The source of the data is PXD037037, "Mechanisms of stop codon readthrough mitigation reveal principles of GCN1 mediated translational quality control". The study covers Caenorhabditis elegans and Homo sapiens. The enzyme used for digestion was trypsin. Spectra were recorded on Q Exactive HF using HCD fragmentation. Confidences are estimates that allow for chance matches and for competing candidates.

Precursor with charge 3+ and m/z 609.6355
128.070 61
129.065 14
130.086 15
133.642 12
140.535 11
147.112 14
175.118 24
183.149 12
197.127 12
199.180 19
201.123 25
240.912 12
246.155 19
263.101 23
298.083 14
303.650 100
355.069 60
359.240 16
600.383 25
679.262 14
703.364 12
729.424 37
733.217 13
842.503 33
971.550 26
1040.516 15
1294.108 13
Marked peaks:
y6	729.424
y7	842.503
y8	971.550
y5	600.383
y1	175.118
y2	246.155
y3	359.240
Assignment: M[Oxidation]FETM[Oxidation]AIEIEQLLAR (0.99)
Explained intensity: 28%
Backbone bonds with an ion: 7 of 14
Stretches of unproven order: M1-I7, Q11-L12